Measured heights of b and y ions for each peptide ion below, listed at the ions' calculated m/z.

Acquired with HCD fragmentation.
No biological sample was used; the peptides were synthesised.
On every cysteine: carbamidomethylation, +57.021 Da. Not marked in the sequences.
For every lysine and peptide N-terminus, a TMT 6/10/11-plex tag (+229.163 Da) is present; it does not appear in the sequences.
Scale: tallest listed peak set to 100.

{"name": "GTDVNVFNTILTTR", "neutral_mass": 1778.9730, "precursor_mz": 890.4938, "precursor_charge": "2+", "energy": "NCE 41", "x": [175.119, 276.167, 287.192, 377.214, 388.239, 490.298, 503.266, 602.335, 603.382, 704.430, 716.378, 815.446, 818.473, 962.514, 965.541, 1064.610, 1076.557, 1177.605, 1178.653, 1277.721, 1290.689, 1392.748, 1493.796], "i": [36, 10, 14, 8, 10, 9, 100, 23, 7, 6, 81, 49, 6, 17, 11, 6, 11, 6, 10, 20, 2, 3, 2], "assignment": ["y1", "y2", "b1", "y3", "b2", "y4", "b3", "b4", "y5", "y6", "b5", "b6", "y7", "b7", "y8", "y9", "b8", "b9", "y10", "y11", "b10", "y12", "y13"]}

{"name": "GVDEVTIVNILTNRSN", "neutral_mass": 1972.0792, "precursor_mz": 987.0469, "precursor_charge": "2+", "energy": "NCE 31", "x": [133.061, 287.192, 376.194, 386.260, 490.237, 501.287, 591.284, 630.330, 704.369, 729.398, 817.453, 830.446, 877.504, 921.020, 931.496, 943.530, 1030.564, 1042.598, 1143.648, 1156.641, 1244.696, 1269.725, 1343.764, 1382.809, 1472.807], "i": [1, 11, 4, 23, 4, 100, 12, 32, 14, 27, 4, 21, 23, 22, 18, 22, 16, 18, 7, 11, 14, 8, 5, 6, 18], "assignment": ["y1", "b1", "y3", "b2", "y4", "b3", "y5", "b4", "y6", "b5", "y7", "b6", "b14++", "b15++", "y8", "b7", "y9", "b8", "y10", "b9", "y11", "b10", "y12", "b11", "y13"]}

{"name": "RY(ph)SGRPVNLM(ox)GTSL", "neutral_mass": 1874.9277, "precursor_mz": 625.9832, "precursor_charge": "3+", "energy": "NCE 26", "x": [132.102, 219.134, 320.182, 377.203, 465.231, 524.238, 552.298, 563.292, 620.313, 676.856, 750.373, 751.365, 778.884, 829.408, 872.924], "i": [25, 71, 5, 3, 15, 3, 2, 9, 100, 18, 38, 20, 20, 21, 7], "assignment": ["y1", "y2", "y3", "y4", "b5++", "y5", "y10++", "b7++", "b8++", "b9++", "b10++", "y7", "b11++", "b12++", "b13++"]}

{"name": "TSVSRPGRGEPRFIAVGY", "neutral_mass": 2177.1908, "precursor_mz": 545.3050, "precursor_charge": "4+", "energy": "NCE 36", "x": [182.081, 239.103, 331.218, 338.171, 357.547, 376.554, 380.729, 418.250, 419.568, 457.766, 503.953, 517.318, 535.817, 552.976, 564.328, 590.671, 604.350, 614.350, 628.849, 647.372, 666.380, 669.361, 709.881, 921.021, 922.515], "i": [100, 75, 5, 3, 8, 3, 22, 12, 42, 3, 10, 9, 2, 8, 2, 25, 8, 80, 18, 26, 50, 5, 24, 3, 16], "assignment": ["y1", "y2", "b1", "y3", "b8+++", "b9+++", "b5++", "b2", "b10+++", "b7++", "b12+++", "b3", "b8++", "b13+++", "b9++", "b14+++", "b4", "b15+++", "b10++", "b16+++", "b17+++", "y6", "y13++", "b15++", "y8"]}

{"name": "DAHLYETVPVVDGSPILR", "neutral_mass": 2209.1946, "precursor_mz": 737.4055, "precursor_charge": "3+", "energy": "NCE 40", "x": [175.119, 277.150, 288.203, 333.692, 345.197, 415.224, 416.234, 479.745, 498.340, 530.269, 553.293, 585.372, 642.393, 666.377, 757.420, 829.441, 856.489, 955.557, 958.483, 1052.610, 1059.531, 1252.726], "i": [18, 72, 3, 53, 12, 21, 29, 20, 9, 6, 100, 2, 52, 34, 12, 5, 18, 6, 6, 41, 2, 1], "assignment": ["y1", "b3++", "y2", "b4++", "b1", "b5++", "b2", "b6++", "y4", "b7++", "b3", "y5", "y6", "b4", "y7", "b5", "y8", "y9", "b6", "y10", "b7", "y12"]}

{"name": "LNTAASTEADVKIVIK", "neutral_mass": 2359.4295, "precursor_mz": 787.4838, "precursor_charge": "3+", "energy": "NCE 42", "x": [343.254, 376.276, 457.297, 489.360, 529.889, 558.345, 579.423, 588.428, 629.382, 636.936, 672.455, 700.419, 701.512, 736.976, 830.470, 866.535, 887.012, 888.499, 902.053, 936.546, 952.577, 1009.599, 1017.541, 1058.770, 1088.578, 1157.839, 1203.605, 1302.674], "i": [62, 100, 44, 54, 15, 38, 52, 44, 44, 4, 10, 31, 22, 2, 19, 2, 8, 7, 3, 5, 2, 3, 10, 4, 5, 3, 27, 6], "assignment": ["b1", "y1", "b2", "y2", "y5++", "b3", "y6++", "y3", "b4", "y7++", "y8++", "b5", "y4", "y9++", "b12++", "y12++", "b13++", "b7", "y13++", "b14++", "y14++", "y15++", "b8", "y5", "b9", "y6", "b10", "b11"]}

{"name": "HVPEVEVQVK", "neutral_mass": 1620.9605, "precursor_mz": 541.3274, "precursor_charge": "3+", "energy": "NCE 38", "x": [184.118, 233.652, 238.176, 282.179, 346.700, 367.229, 376.276, 396.234, 460.756, 466.298, 475.344, 510.290, 563.350, 603.403, 692.393, 702.471, 791.461, 831.514, 920.504, 1019.572], "i": [1, 3, 1, 6, 53, 40, 82, 25, 33, 100, 68, 2, 1, 49, 36, 19, 12, 8, 21, 3], "assignment": ["b1++", "b2++", "y2++", "b3++", "b4++", "b1", "y1", "b5++", "b6++", "b2", "y2", "b7++", "b3", "y3", "b4", "y4", "b5", "y5", "b6", "b7"]}

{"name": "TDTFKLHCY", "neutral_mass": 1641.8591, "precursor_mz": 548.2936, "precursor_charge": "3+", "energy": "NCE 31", "x": [182.081, 342.112, 446.245, 479.171, 526.313, 547.292, 582.855, 592.255, 599.318, 651.385, 694.361, 949.513, 1164.703], "i": [1, 26, 10, 11, 59, 5, 100, 2, 4, 67, 2, 1, 1], "assignment": ["y1", "y2", "b2", "y3", "b5++", "b3", "b6++", "y4", "y7++", "b7++", "b4", "y5", "b6"]}

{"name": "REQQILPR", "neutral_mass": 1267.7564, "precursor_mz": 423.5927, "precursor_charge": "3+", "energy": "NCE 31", "x": [136.589, 175.119, 193.132, 193.639, 249.674, 258.161, 272.172, 322.190, 385.256, 386.219, 442.761, 499.303, 515.314, 547.830, 643.372, 771.431, 883.500, 884.515, 997.599], "i": [3, 57, 5, 12, 2, 20, 85, 26, 87, 53, 83, 100, 23, 14, 8, 6, 8, 13, 5], "assignment": ["y2++", "y1", "y3++", "b1++", "y4++", "b2++", "y2", "b3++", "y3", "b4++", "b5++", "b6++", "b2", "b7++", "b3", "b4", "y7", "b5", "b6"]}

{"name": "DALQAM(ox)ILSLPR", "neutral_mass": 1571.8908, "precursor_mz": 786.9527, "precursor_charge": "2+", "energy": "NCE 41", "x": [175.119, 272.172, 345.197, 385.256, 416.234, 472.288, 529.318, 585.372, 657.377, 698.456, 728.414, 875.449, 916.528, 988.534, 1044.587, 1101.618], "i": [27, 56, 100, 18, 86, 17, 78, 17, 82, 20, 74, 18, 1, 4, 1, 1], "assignment": ["y1", "y2", "b1", "y3", "b2", "y4", "b3", "y5", "b4", "y6", "b5", "b6", "y8", "b7", "y9", "b8"]}

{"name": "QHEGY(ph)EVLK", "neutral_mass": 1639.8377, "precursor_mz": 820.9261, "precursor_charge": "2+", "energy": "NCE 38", "x": [358.229, 376.276, 489.360, 495.288, 527.216, 588.428, 624.330, 642.315, 681.352, 717.471, 924.381, 1017.522, 1053.424, 1152.492, 1265.577, 1283.623], "i": [100, 86, 40, 44, 4, 23, 43, 21, 11, 14, 6, 31, 17, 12, 8, 20], "assignment": ["b1", "y1", "y2", "b2", "b6++", "y3", "b3", "y8++", "b4", "y4", "b5", "y6", "b6", "b7", "b8", "y8"]}

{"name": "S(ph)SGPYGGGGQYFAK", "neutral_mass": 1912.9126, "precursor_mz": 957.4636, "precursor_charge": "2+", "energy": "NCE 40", "x": [376.276, 397.169, 447.313, 484.201, 541.222, 594.381, 757.445, 801.338, 858.360, 885.503, 942.525, 999.546, 1056.568, 1113.589, 1157.483, 1276.652, 1373.705, 1430.727, 1517.759], "i": [100, 18, 65, 4, 11, 49, 32, 5, 3, 5, 8, 11, 14, 22, 2, 5, 5, 5, 3], "assignment": ["y1", "b1", "y2", "b2", "b3", "y3", "y4", "b5", "b6", "y5", "y6", "y7", "y8", "y9", "b10", "y10", "y11", "y12", "y13"]}

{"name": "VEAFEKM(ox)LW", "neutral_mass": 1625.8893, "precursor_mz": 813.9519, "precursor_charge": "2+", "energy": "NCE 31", "x": [205.097, 318.181, 329.239, 458.281, 529.318, 581.847, 655.365, 676.387, 711.907, 805.429, 822.474, 951.517, 1098.586, 1162.687, 1169.623, 1298.665], "i": [2, 2, 60, 64, 37, 65, 76, 30, 100, 90, 29, 13, 15, 7, 19, 33], "assignment": ["y1", "y2", "b1", "b2", "b3", "b6++", "b7++", "b4", "b8++", "b5", "y4", "y5", "y6", "b6", "y7", "y8"]}